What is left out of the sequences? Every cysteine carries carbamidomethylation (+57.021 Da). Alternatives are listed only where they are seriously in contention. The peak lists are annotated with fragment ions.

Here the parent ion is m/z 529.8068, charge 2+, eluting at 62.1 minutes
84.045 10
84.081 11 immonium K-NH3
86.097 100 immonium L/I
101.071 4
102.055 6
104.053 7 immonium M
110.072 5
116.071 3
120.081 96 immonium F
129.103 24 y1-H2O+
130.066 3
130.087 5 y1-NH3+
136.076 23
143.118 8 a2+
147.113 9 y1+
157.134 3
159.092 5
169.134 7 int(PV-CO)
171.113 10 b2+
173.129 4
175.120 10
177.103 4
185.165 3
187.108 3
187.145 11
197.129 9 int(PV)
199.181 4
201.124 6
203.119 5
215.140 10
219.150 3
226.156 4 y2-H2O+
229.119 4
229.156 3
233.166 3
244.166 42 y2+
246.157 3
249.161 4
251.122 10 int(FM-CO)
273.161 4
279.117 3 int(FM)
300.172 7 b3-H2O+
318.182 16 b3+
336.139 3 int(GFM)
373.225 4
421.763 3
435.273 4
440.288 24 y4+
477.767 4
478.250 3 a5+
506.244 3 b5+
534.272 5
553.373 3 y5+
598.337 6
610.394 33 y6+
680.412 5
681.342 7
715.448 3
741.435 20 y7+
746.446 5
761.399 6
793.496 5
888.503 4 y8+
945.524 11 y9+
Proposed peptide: LGFMGIPVPK, high, 99%
Chemical formula: C51H83N11O11S
Theoretical neutral mass: 1057.5994 Da
Precursor mass error: -0.4 ppm
Matched intensity: 70%
Cleavages seen: 8 of 9
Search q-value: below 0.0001
Observed mass: 1057.599 Da
Residues whose order the peaks leave open: P7-V8

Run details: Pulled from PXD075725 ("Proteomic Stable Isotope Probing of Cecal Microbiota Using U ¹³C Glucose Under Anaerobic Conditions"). Sample details: organism: mouse cecal microbiota; treatment: 100% U-13C glucose labelling; medium: deoxygenated M9 medium with 0.3 g/L sodium thioglycolate; setting: anaerobic incubation. Digestion was done with trypsin. These are HCD spectra acquired on Orbitrap Fusion Lumos.